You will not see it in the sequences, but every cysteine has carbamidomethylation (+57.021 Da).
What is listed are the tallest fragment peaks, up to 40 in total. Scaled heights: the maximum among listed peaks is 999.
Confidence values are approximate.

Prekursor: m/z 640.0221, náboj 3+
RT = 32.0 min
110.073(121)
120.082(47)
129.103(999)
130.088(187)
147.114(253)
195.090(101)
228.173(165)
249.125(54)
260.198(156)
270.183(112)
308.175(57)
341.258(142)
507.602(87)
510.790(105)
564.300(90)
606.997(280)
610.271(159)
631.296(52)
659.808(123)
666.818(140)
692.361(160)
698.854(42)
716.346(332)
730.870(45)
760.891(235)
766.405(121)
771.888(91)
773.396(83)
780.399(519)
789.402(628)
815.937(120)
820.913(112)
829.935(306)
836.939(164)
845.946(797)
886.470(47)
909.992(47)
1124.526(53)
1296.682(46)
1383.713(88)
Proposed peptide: VKIGHSFENRPMYVLK
ID confidence: high
Modifications: none; Elemental formula: C88H140N24O22S; Calculated monoisotopic mass: 1917.0295 Da; Bond coverage: 10 of 15; Protein: Carboxypeptidase A4 (CPA4, Q9UI42); Location: 147-162; Protein's organism: Homo sapiens; Order not fixed by the main ion series: F7-E8, N9-Y13
Peaks accounted for: 110.07 is H immonium; 120.08 is F immonium; 129.10 is y1-H2O; 130.09 is y1-NH3; 147.11 is y1; 195.09 is int. GH; 228.17 is b2; 260.20 is y2; 308.18 is int. IGH; 341.26 is b3; 510.79 is y8++; 564.30 is y14+++; 607.00 is y15+++; 692.36 is y11++; 760.89 is y12++; 771.89 is b13-NH3++; 780.40 is b13++; 789.40 is y13++; 829.94 is b14++; 836.94 is y14-H2O++; 845.95 is y14++; 886.47 is b15++; 909.99 is y15++; 1296.68 is y10; 1383.71 is y11

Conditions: The sample was prepared from Homo sapiens. The proteins had been digested by trypsin. Precursors were fragmented using HCD.